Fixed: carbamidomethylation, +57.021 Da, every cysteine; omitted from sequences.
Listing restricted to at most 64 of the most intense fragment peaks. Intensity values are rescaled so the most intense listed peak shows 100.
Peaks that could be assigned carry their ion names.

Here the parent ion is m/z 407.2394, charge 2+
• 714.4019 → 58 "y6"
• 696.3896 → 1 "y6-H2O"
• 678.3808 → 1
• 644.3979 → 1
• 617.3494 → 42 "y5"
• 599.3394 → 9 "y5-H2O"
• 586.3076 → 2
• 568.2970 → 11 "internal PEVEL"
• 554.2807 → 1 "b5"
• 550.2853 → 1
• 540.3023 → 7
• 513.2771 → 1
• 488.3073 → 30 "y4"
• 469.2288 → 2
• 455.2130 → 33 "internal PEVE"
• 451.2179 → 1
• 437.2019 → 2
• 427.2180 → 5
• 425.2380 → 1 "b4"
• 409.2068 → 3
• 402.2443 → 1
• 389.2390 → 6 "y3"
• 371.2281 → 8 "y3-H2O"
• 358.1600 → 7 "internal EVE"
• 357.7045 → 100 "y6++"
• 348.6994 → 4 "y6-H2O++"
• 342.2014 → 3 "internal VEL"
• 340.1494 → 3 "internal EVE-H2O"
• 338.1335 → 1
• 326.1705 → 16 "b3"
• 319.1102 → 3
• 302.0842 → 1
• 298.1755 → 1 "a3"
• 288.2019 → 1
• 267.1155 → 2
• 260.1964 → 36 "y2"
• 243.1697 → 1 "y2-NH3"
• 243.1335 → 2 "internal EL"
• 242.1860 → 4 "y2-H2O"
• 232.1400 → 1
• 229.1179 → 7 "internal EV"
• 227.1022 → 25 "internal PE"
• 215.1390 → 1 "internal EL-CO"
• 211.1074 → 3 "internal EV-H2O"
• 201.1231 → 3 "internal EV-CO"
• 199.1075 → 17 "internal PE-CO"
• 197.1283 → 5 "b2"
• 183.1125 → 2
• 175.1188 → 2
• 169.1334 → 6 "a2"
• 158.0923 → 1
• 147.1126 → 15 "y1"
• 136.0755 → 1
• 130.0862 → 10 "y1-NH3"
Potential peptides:
* VPEVELK (confidence 99%)
Calculated monoisotopic mass: 812.4644 Da
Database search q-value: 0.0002
Taxon: Mus musculus
Order taken from the database: none

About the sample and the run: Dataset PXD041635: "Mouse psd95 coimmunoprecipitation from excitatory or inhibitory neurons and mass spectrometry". Derived from Mus musculus. The proteins underwent trypsin digestion. Fragment spectra were generated by HCD and measured on LTQ.